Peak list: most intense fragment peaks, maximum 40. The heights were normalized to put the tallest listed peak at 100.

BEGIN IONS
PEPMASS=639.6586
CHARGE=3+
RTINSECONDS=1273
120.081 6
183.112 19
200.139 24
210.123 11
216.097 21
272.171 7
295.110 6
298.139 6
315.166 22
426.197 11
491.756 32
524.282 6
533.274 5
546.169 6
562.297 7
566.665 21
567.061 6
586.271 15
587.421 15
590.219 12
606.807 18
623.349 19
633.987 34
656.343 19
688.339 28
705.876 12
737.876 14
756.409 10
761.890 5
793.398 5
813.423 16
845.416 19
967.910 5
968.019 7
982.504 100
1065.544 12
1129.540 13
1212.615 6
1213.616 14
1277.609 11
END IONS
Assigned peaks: y2 272.17; y6 756.41; y8 982.50; y8^2+ 491.76; y9 1129.54; y11^2+ 688.34; y12^2+ 737.88; y14^2+ 845.42; b3 315.17; y9-64 1065.54; y10-64 1212.62; y11-64^2+ 656.34; y12-64^2+ 705.88; y13-17^2+ 793.40; y14-64^2+ 813.42; b2-18 210.12; b3-17 298.14; b4-17 426.20; b5-18 524.28; b6-18 623.35; a2 200.14; precursor-17^3+ 633.99; SQ internal 216.10; FM(ox) internal 295.11; immonium F 120.08
What it could be: {"QVSQVVFM(ox)PEQNKNPR": "very high"}
Modified residues: oxidation on M8 | Elemental formula: C82H133N25O26S | Monoisotopic mass: 1915.9574 Da | Mass error: -1.8 ppm | Intensity explained: 73% | Protein: Dynein intermediate chain (SS50377_16096, V6LHR7) | Position in protein: 155-170 | Neutral mass: 1915.954 Da | Stretches of unproven order: Q1-V2, V6-F7, P9-E10, Q11-N14, P15-R16

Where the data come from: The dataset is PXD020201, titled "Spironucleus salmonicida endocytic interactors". Species sampled: Spironucleus salmonicida. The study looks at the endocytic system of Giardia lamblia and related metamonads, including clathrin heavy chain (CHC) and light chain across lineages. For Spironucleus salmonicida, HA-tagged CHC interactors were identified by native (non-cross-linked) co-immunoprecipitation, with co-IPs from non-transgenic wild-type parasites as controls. Recorded for this sample: extract: native anti-HA co-immunoprecipitation eluate. Proteins were cut into peptides with trypsin. The instrument used was Orbitrap Fusion Lumos.